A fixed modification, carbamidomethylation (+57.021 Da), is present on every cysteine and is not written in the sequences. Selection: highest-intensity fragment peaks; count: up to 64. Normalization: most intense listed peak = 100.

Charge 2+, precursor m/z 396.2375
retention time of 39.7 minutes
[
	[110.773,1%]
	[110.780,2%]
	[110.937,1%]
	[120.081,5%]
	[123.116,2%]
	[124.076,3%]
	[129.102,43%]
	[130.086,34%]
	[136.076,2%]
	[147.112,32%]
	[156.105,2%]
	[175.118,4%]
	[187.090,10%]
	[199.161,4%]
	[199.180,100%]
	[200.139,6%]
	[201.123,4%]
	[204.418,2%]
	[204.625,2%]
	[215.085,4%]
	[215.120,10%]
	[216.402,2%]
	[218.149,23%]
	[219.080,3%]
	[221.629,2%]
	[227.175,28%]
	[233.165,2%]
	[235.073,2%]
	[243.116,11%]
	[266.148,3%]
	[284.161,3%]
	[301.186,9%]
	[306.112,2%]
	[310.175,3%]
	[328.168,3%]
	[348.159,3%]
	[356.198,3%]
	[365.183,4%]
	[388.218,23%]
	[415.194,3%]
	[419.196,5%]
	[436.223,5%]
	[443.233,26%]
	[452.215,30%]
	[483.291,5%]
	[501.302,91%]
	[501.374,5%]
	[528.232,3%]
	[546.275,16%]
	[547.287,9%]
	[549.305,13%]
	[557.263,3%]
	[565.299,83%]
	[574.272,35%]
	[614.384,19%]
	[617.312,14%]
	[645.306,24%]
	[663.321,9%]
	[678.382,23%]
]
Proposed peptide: ILISM(ox)AK [99%]
Modifications: oxidation on M5 | Monoisotopic mass: 790.4623 Da | Mass error: -2.3 ppm | Share of listed intensity explained: 70% | Cleavages seen: 6 of 6 | Order taken from the database: none
Peak assignments:
a2	199.180
y5-CH4SO	501.302
y5	565.299
y1-H2O	129.102
y1-NH3	130.086
y1	147.112
y4	452.215
b2	227.175
y4-CH4SO	388.218
y6	678.382
y2	218.149
y6-CH4SO	614.384
y5-H2O	547.287
y3-CH4SO	301.186
y2-H2O	200.139
int ISM(ox)A	419.196
y2-NH3	201.123
y3	365.183
int M(ox)A	219.080
y3-NH3	348.159
int SM(ox)A	306.112
int SM(ox)	235.073

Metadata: Biological source: Homo sapiens. Enzyme: trypsin. The experiment used HCD for fragmentation.